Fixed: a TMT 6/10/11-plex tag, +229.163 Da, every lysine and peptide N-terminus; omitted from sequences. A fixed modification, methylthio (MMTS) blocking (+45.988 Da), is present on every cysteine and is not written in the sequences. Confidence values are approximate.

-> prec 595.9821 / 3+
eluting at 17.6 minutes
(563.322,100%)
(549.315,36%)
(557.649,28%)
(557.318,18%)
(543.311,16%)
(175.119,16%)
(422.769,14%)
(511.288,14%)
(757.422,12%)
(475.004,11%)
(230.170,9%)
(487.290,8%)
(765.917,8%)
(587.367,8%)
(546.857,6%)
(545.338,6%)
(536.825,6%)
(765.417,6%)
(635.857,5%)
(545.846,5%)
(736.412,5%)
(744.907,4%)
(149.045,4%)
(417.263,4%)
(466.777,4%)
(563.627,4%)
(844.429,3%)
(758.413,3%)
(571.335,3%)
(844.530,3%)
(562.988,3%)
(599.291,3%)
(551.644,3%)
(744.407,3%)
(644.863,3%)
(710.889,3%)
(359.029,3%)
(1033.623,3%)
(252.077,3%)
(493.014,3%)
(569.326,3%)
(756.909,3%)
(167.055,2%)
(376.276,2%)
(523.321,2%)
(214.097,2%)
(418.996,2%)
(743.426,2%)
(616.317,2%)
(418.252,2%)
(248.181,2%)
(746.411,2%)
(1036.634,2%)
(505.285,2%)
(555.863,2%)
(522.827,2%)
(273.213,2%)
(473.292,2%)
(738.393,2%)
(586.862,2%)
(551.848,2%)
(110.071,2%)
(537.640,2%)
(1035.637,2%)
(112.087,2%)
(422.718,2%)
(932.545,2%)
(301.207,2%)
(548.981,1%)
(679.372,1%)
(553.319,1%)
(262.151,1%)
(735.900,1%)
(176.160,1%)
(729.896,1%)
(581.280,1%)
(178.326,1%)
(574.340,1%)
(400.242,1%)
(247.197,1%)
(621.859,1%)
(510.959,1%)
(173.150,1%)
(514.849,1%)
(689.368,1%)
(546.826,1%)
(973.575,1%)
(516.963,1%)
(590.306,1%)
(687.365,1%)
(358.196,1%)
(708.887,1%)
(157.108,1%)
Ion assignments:
- 112.09: imm R-NH3
- 157.11: y1-H2O
- 175.12: y1
- 230.17: tag ion
- 273.21: a1
- 301.21: b1
- 358.20: y6-H3PO4 2+
- 400.24: y3-H2O
- 418.25: y3
- 422.72: y7-H3PO4 2+
- 422.77: b4 2+
- 487.29: b5 2+
- 536.83: b6 2+
- 563.32: precursor-H3PO4 3+
- 571.34: b7-H3PO4 2+
- 590.31: precursor-NH3 3+
- 616.32: y5-H3PO4
- 635.86: b8-H3PO4 2+
- 679.37: b9-H3PO4 2+
- 757.42: b10-H3PO4 2+
- 844.43: y7-H3PO4
- 844.53: b4
- 973.58: b5
Match: AAKDEVS(+79.97)ESRR, probability 85%; else AAKDEVSES(+79.97)RR, probability 15%
Localization is not certain.
Elemental formula: C65[13C]8H127N20[15N]2O27P | Mass error: +3.2 ppm | Intensity explained: 41% | From protein: Neurofilament light polypeptide (Nefl, P08551) | Position in protein: 301-311 | Species: Mus musculus | Observed mass: 1784.924 Da | Residues whose order the peaks leave open: A2-D4, S7-E8, S9-R10

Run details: Species of origin: Mus musculus. The sample: strain: C57BL/6J; material: quadriceps muscle; extract: TiO2 phosphopeptide enrichment (acetyl-lysine flow-through); sex: male; mixed groups: young, aged, aged + Corylin, pooled reference. Digestion of the proteins employed trypsin. Measured on Orbitrap Fusion Lumos.